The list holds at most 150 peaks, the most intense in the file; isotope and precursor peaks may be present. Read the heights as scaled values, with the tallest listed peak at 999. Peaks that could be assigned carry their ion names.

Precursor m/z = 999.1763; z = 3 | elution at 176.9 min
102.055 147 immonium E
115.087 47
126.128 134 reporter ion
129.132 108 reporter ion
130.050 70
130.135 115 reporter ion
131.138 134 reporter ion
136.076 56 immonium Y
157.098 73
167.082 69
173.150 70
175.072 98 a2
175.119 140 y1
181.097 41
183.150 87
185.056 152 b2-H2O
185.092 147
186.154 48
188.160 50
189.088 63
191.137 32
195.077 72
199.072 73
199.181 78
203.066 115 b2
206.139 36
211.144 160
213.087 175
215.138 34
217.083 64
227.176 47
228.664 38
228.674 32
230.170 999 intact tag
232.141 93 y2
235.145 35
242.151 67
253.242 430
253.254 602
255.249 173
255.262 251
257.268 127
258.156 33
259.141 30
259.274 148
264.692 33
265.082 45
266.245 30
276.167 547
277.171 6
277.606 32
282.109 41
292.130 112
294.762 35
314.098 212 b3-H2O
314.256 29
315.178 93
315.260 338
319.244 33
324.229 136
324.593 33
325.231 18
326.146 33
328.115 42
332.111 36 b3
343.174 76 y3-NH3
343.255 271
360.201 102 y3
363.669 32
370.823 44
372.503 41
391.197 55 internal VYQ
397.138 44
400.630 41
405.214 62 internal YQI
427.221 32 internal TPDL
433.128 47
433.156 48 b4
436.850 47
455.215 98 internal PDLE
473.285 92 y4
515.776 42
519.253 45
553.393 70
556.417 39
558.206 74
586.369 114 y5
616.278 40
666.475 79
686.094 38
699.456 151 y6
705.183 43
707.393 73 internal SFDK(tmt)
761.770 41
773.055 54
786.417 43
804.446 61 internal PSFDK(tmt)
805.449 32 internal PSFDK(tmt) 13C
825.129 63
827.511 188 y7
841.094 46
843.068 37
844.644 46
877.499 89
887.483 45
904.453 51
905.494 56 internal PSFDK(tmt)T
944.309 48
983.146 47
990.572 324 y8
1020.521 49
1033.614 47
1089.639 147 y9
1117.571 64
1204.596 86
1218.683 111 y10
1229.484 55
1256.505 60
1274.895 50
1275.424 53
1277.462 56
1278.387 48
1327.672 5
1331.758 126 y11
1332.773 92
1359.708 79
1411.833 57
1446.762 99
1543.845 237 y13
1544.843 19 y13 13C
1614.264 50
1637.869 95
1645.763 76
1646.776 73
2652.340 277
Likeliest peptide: DSETDPSFDK(tmt)TPDLEVYQILIQGR
Reliability: almost certain
Modifications: a TMT 6/10/11-plex tag on K10; Chemical formula: C129[13C]4H208N31[15N]O46; Mass error: +1.5 ppm; Matched intensity: 36%; Cleavages seen: 15 of 23; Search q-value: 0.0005; Neutral mass: 2994.507 Da

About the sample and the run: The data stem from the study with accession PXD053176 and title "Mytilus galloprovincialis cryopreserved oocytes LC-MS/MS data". The specimen is from Mytilus galloprovincialis. Recorded for this sample: material: oocytes; multiplexed conditions: seawater control, DMSO 1.5 M, ethylene glycol 1.5 M, each cryoprotectant with flash freezing or monitored slow freezing; fraction: 3. The digestion used trypsin. These spectra were measured on LTQ Orbitrap Elite.